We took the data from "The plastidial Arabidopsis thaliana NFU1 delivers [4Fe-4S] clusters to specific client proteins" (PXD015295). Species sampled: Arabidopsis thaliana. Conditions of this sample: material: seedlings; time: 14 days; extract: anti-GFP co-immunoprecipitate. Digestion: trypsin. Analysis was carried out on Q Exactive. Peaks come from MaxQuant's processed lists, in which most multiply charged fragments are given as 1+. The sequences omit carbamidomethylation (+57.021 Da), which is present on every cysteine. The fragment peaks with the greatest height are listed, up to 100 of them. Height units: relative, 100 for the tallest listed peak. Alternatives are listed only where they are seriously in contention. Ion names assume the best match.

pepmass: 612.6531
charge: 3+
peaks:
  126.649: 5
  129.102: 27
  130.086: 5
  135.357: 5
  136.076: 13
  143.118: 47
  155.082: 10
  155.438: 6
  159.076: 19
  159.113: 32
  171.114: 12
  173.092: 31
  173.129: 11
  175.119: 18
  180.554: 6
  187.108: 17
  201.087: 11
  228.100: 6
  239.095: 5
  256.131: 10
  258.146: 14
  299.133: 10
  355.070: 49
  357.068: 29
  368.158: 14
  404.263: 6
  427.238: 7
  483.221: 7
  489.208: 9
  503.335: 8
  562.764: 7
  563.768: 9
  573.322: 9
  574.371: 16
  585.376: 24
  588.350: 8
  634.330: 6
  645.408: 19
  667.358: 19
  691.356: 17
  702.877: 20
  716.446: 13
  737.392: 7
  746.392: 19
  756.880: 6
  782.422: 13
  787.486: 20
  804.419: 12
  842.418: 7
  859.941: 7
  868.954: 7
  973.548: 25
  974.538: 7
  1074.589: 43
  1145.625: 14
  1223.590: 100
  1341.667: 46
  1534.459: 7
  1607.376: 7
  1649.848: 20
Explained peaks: y3 +TRK at 404.26, y4 +V at 503.34, y5 +A at 574.37, y6 +A at 645.41, y7 +A at 716.45, y8 +A at 787.49, y10 +GE at 973.55, y11 +T at 1074.59, y12 +A at 1145.63, y12(2+) at 573.32, y14(2+) +ST at 667.36, y15(2+) +A at 702.88, y16(2+) +S at 746.39, y18 +SA at 1649.85, y19(2+) +S at 868.95, b2 +VS at 187.11, y1-H2O at 129.10, y1-NH3 at 130.09, y16-H2O(2+) at 737.39, y19-H2O(2+) at 859.94, b3-H2O at 256.13, a2 at 159.11
Match: VSSASASTATGEAAAAVTRK (99%)
Mods: none
Molecular formula: C74H130N24O30
Calculated mass: 1834.9385 Da
Backbone bonds with an ion: 14 of 19
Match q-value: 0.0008
Precursor neutral mass: 1834.937 Da